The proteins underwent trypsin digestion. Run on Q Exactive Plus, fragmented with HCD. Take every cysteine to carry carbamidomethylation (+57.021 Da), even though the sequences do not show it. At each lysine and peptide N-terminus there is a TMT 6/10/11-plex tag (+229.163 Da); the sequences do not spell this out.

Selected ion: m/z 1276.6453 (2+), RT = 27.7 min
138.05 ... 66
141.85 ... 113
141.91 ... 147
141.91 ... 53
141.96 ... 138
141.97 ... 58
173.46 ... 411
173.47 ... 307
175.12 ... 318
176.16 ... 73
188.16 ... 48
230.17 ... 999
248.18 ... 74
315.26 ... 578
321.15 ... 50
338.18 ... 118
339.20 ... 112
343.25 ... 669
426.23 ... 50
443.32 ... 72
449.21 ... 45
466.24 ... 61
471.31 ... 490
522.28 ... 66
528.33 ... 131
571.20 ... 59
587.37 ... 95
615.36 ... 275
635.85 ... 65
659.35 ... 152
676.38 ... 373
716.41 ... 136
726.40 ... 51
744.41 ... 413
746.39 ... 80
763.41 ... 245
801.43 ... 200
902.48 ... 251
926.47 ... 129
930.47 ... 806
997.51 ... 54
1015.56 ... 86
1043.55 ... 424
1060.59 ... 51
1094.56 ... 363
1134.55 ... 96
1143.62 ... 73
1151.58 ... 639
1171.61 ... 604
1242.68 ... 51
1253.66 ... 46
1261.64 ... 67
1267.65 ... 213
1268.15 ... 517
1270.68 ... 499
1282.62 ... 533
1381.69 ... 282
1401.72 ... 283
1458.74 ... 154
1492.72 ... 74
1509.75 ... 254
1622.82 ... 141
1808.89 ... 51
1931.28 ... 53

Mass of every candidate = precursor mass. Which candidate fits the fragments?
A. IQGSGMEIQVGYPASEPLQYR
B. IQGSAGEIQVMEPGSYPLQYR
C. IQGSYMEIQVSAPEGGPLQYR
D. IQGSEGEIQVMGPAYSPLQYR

Choice D (IQGSEGEIQVMGPAYSPLQYR). Tally of matched b and y ions: 8 for A, 9 for B, 10 for C and 26 for D.

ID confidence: 90%
Ion assignments:
ion	m/z
y1	175.12
y2	338.18
y3	466.24
y5	676.38
y6	763.41
y7	926.47
y8	997.51
y9	1094.56
y10	1151.58
y11	1282.62
y12	1381.69
y13	1509.75
y14	1622.82
y16	1808.89
b1	343.25
b2	471.31
b3	528.33
b4	615.36
b5	744.41
b6	801.43
b7	930.47
b8	1043.55
b9	1171.61
b10	1270.68
b11	1401.72
b12	1458.74
y2-NH3	321.15
y3-NH3	449.21
y5-NH3	659.35
y6-NH3	746.39
y10-NH3	1134.55
y13-NH3	1492.72
b5-H2O	726.40
b10-NH3	1253.66
a1	315.26
a2	443.32
a4	587.37
a5	716.41
a7	902.48
a8	1015.56
a9	1143.62
a10	1242.68
precursor-H2O^2+	1267.65
precursor-NH3^2+	1268.15
internal PLQ	339.20
internal SPLQ	426.23
whole tag	230.17